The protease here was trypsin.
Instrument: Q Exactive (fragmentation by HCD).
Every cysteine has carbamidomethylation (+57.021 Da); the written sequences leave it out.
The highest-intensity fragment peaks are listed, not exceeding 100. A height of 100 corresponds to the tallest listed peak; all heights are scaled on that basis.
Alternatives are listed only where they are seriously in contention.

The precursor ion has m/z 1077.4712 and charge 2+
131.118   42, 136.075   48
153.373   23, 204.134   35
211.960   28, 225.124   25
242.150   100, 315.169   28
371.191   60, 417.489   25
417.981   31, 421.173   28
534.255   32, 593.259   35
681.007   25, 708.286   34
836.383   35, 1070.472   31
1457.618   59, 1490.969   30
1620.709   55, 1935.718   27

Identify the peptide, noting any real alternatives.
IQEYYGDSQSFKDMEEGK
Conf.: 99%

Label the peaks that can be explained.
- 242.150: b2
- 371.191: b3
- 1457.618: y13
- 136.075: Imm-Y
- 836.383: y7
- 593.259: y5
- 204.134: y2
- 708.286: y6
- 534.255: b4
- 1070.472: y9
- 315.169: y3-H2O
- 421.173: QEY internal
- 225.124: b2-NH3

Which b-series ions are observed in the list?
b2, b3 and b4.

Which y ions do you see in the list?
y2, y5, y6, y7, y9 and y13.